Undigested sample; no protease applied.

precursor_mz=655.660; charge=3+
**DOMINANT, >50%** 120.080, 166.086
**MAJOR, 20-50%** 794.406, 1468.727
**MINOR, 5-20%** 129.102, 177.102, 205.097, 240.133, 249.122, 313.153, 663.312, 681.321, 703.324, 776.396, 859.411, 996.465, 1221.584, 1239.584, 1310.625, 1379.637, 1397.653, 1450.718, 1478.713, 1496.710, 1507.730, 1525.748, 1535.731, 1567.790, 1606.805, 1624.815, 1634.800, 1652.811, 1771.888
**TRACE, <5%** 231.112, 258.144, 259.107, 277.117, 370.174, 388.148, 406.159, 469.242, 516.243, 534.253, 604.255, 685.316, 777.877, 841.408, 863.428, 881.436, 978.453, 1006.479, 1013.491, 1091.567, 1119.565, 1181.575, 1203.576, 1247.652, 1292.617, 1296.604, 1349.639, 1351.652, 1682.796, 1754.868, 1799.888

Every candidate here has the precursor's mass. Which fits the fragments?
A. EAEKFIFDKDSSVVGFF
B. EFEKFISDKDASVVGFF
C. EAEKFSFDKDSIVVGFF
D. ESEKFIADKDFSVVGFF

B (EFEKFISDKDASVVGFF). The number of matched b and y ions is 10 for A, 18 for B, 9 for C and 9 for D.

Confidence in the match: 99%
Identified fragments:
immonium F: 120.080
y1+: 166.086
a13+: 1468.727
b6+: 794.406
internal-GF-CO: 177.102
b13-H2O+: 1478.713
b13+: 1496.710
y2+: 313.153
b6-H2O+: 776.396
b15+: 1652.811
b5+: 681.321
b12-H2O+: 1379.637
b12+: 1397.653
b15-H2O+: 1634.800
internal-GF: 205.097
b10+: 1239.584
b5-H2O+: 663.312
a2+: 249.122
b8+: 996.465
a15+: 1624.815
b10-H2O+: 1221.584
a16+: 1771.888
b11+: 1310.625
internal-EK-H2O: 240.133
b8-H2O+: 978.453
b11-H2O+: 1292.617
b2+: 277.117
b7+: 881.436
b2-H2O+: 259.107
b3+: 406.159
b4+: 534.253
internal-EK: 258.144
b7-H2O+: 863.428
y3+: 370.174
y8+: 841.408
b16+: 1799.888
b3-H2O+: 388.148
y4+: 469.242
b4-H2O+: 516.243